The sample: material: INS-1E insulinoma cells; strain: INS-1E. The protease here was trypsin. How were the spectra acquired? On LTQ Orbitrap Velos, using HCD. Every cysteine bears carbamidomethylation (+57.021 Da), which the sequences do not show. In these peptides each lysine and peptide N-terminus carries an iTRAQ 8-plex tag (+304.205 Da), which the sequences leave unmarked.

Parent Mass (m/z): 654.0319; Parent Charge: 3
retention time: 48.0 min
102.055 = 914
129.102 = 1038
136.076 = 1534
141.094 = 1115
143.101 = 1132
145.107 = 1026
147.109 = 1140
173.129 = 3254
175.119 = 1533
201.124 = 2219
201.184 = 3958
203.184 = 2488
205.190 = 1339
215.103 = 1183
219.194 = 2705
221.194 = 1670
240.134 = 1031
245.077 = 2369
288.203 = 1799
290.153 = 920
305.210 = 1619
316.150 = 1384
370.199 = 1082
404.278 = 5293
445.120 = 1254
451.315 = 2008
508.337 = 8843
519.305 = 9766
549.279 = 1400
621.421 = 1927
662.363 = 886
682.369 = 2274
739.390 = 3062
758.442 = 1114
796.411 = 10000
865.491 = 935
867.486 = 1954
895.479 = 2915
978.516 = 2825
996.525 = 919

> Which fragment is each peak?
102.055: immonium E; 136.076: immonium Y; 173.129: internal VT-CO; 201.124: internal VT; 215.103: internal VD; 245.077: internal DE; 305.210: tag ion; 316.150: internal TVD; 404.278: b1+; 451.315: y1+; 508.337: y2+; 519.305: b2+; 621.421: y3+; 682.369: b3+; 739.390: b4+; 796.411: b5+; 865.491: y5+; 867.486: a6+; 895.479: b6+; 978.516: b7-H2O+; 996.525: b7+

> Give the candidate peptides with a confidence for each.
VDYGGVTVDELGK - 99%

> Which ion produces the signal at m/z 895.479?
The ion at m/z 895.479 is b6+, corresponding to the first 6 residues (VDYGGV), charge 1+.